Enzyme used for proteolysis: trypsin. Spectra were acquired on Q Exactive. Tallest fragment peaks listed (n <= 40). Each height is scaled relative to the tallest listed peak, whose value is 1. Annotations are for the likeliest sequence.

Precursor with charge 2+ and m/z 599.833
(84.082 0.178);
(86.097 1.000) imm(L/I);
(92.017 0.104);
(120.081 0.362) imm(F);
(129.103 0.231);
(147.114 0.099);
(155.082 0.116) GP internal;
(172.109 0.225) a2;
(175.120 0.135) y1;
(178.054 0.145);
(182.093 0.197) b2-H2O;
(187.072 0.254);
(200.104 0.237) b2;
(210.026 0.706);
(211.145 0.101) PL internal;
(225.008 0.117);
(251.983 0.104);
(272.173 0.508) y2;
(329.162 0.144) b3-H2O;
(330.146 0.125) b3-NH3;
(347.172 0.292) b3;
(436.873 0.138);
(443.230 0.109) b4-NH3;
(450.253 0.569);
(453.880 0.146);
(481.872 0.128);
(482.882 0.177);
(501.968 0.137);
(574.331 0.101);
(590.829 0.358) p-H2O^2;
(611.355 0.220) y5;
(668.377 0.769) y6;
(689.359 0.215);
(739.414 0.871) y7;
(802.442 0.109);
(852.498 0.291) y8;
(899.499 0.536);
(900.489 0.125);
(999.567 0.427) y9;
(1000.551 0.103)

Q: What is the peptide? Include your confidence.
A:
* QAFLAGPLEPR	0.99